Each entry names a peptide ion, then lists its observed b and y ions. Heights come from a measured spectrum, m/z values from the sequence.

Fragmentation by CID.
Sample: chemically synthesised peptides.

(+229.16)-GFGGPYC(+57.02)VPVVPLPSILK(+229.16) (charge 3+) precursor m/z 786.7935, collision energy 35
mz: 287.192 | int: 1 | assignment: b1
mz: 301.726 | int: 2 | assignment: y3++
mz: 345.242 | int: 1 | assignment: y4++
mz: 376.276 | int: 72 | assignment: y1
mz: 393.768 | int: 30 | assignment: y5++
mz: 434.260 | int: 2 | assignment: b2
mz: 450.310 | int: 2 | assignment: y6++
mz: 489.360 | int: 61 | assignment: y2
mz: 491.282 | int: 3 | assignment: b3
mz: 498.836 | int: 47 | assignment: y7++
mz: 548.303 | int: 14 | assignment: b4
mz: 597.905 | int: 5 | assignment: y9++
mz: 602.444 | int: 22 | assignment: y3
mz: 645.356 | int: 17 | assignment: b5
mz: 646.431 | int: 52 | assignment: y10++
mz: 689.476 | int: 15 | assignment: y4
mz: 695.965 | int: 22 | assignment: y11++
mz: 775.981 | int: 22 | assignment: y12++
mz: 808.419 | int: 9 | assignment: b6
mz: 857.512 | int: 5 | assignment: y13++
mz: 899.613 | int: 9 | assignment: y6
mz: 906.039 | int: 6 | assignment: y14++
mz: 934.549 | int: 15 | assignment: y15++
mz: 963.060 | int: 3 | assignment: y16++
mz: 968.450 | int: 10 | assignment: b7
mz: 996.665 | int: 100 | assignment: y7
mz: 1036.594 | int: 1 | assignment: y17++
mz: 1067.518 | int: 59 | assignment: b8
mz: 1095.734 | int: 10 | assignment: y8
mz: 1164.571 | int: 2 | assignment: b9
mz: 1194.802 | int: 2 | assignment: y9
mz: 1263.639 | int: 10 | assignment: b10
mz: 1291.855 | int: 13 | assignment: y10
mz: 1362.708 | int: 29 | assignment: b11
mz: 1572.845 | int: 4 | assignment: b13

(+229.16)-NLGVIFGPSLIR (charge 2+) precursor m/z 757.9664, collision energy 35
mz: 288.203 | int: 1 | assignment: y2
mz: 344.213 | int: 44 | assignment: b1
mz: 401.287 | int: 2 | assignment: y3
mz: 457.297 | int: 26 | assignment: b2
mz: 514.319 | int: 47 | assignment: b3
mz: 585.372 | int: 30 | assignment: y5
mz: 586.364 | int: 2 | assignment: y11++
mz: 613.387 | int: 72 | assignment: b4
mz: 642.393 | int: 37 | assignment: y6
mz: 726.471 | int: 73 | assignment: b5
mz: 789.462 | int: 54 | assignment: y7
mz: 873.540 | int: 47 | assignment: b6
mz: 902.546 | int: 69 | assignment: y8
mz: 930.561 | int: 35 | assignment: b7
mz: 1001.614 | int: 20 | assignment: y9
mz: 1058.636 | int: 100 | assignment: y10
mz: 1114.646 | int: 9 | assignment: b9
mz: 1171.720 | int: 43 | assignment: y11
mz: 1227.730 | int: 10 | assignment: b10
mz: 1340.814 | int: 18 | assignment: b11

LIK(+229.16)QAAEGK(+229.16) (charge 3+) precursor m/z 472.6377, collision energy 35
mz: 217.152 | int: 1 | assignment: y2++
mz: 227.175 | int: 7 | assignment: b2
mz: 281.674 | int: 2 | assignment: y3++
mz: 292.720 | int: 5 | assignment: b3++
mz: 317.192 | int: 2 | assignment: y4++
mz: 352.711 | int: 2 | assignment: y5++
mz: 356.750 | int: 17 | assignment: b4++
mz: 376.276 | int: 21 | assignment: y1
mz: 392.268 | int: 61 | assignment: b5++
mz: 416.740 | int: 8 | assignment: y6++
mz: 427.787 | int: 49 | assignment: b6++
mz: 433.297 | int: 92 | assignment: y2
mz: 492.308 | int: 40 | assignment: b7++
mz: 520.819 | int: 11 | assignment: b8++
mz: 562.340 | int: 86 | assignment: y3
mz: 584.433 | int: 15 | assignment: b3
mz: 595.369 | int: 50 | assignment: y7++
mz: 633.377 | int: 100 | assignment: y4
mz: 704.414 | int: 15 | assignment: y5
mz: 712.492 | int: 4 | assignment: b4
mz: 783.529 | int: 3 | assignment: b5
mz: 854.566 | int: 1 | assignment: b6

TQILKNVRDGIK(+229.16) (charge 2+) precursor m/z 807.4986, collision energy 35
mz: 230.114 | int: 35 | assignment: b2
mz: 343.198 | int: 100 | assignment: b3
mz: 349.713 | int: 3 | assignment: b6++
mz: 376.276 | int: 87 | assignment: y1
mz: 399.248 | int: 2 | assignment: b7++
mz: 456.282 | int: 69 | assignment: b4
mz: 458.793 | int: 7 | assignment: y6++
mz: 489.360 | int: 48 | assignment: y2
mz: 515.814 | int: 3 | assignment: y7++
mz: 546.381 | int: 10 | assignment: y3
mz: 563.322 | int: 4 | assignment: b10++
mz: 584.377 | int: 46 | assignment: b5
mz: 619.864 | int: 53 | assignment: b11++
mz: 636.404 | int: 9 | assignment: y9++
mz: 661.408 | int: 6 | assignment: y4
mz: 692.945 | int: 9 | assignment: y10++
mz: 698.420 | int: 8 | assignment: b6
mz: 756.975 | int: 36 | assignment: y11++
mz: 797.488 | int: 86 | assignment: b7
mz: 817.509 | int: 29 | assignment: y5
mz: 916.578 | int: 1 | assignment: y6
mz: 953.589 | int: 5 | assignment: b8
mz: 1030.621 | int: 43 | assignment: y7
mz: 1068.616 | int: 5 | assignment: b9
mz: 1125.637 | int: 52 | assignment: b10
mz: 1158.716 | int: 48 | assignment: y8
mz: 1238.722 | int: 30 | assignment: b11
mz: 1271.800 | int: 67 | assignment: y9
mz: 1384.884 | int: 25 | assignment: y10

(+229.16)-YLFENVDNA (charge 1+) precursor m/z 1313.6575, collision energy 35
mz: 393.234 | int: 6 | assignment: b1
mz: 506.318 | int: 15 | assignment: b2
mz: 653.386 | int: 17 | assignment: b3
mz: 782.429 | int: 33 | assignment: b4
mz: 896.472 | int: 47 | assignment: b5
mz: 921.431 | int: 1 | assignment: y8
mz: 995.540 | int: 44 | assignment: b6
mz: 1110.567 | int: 100 | assignment: b7
mz: 1224.610 | int: 32 | assignment: b8